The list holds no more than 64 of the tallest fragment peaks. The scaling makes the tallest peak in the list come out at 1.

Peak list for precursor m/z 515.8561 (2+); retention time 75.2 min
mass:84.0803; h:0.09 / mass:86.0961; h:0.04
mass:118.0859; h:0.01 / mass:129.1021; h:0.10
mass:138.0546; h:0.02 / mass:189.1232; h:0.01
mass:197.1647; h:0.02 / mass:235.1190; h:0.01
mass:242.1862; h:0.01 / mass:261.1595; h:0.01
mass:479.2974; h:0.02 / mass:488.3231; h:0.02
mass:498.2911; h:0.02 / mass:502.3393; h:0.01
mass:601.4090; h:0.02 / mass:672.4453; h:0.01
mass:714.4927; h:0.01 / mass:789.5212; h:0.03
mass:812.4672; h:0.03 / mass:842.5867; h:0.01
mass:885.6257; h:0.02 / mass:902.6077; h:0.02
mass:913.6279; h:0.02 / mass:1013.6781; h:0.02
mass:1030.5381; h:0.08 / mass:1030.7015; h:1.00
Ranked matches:
1. KLFLKVLAV 90%
Formula: C52H91N11O10 | Theoretical neutral mass: 1029.6950 Da | Precursor mass error: +2.5 ppm | Explained intensity: 77% | Backbone bonds with an ion: 5 of 8 | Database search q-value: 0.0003 | From protein: Cytochrome P450 26B1 (CYP26B1, Q9NR63) | Residues: 448-456 | Precursor neutral mass: 1029.698 Da | Residues the ladder does not order: F3-L4, K5-L7
Ion assignments: imm. K-NH3 at 84.0803 | imm. L/I at 86.0961 | y1 at 118.0859 | y2 at 189.1232 | b2 at 242.1862 | b4 at 502.3393 | y7 at 789.5212 | b7 at 842.5867 | a8 at 885.6257 | y8 at 902.6077 | b8 at 913.6279 | precursor at 1030.7015

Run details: The specimen is from Homo sapiens. Sample details: run type: fraction series; strain: SK-N-MC expressing HLA-A*02:01; material: cells; health: Ewing sarcoma; treatment: untreated; extract: HLA class I peptides (bb7.2 immunoprecipitation); fraction: 3. These are peptides measured without any protease digest. For these measurements the instrument was Orbitrap Fusion.